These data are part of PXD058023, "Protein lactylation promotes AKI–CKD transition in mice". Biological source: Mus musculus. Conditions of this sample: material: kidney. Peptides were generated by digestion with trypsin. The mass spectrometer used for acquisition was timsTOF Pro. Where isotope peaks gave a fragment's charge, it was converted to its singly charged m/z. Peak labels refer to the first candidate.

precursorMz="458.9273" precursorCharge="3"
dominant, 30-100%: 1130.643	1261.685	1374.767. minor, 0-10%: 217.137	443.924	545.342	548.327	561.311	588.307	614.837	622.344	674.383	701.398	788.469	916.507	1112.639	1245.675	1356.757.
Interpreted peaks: 217.137 is a2, 545.342 is y4, 588.307 is b4, 614.837 is b9^2+, 622.344 is y9-H2O^2+, 674.383 is y5, 701.398 is b5, 916.507 is y7, 1112.639 is y8-H2O, 1130.643 is y8, 1261.685 is y9, 1374.767 is p
ID: LMK(hib)ELEEIRK
Est. probability: 0.80
Next best: n/a
Neutral mass: 1373.760 Da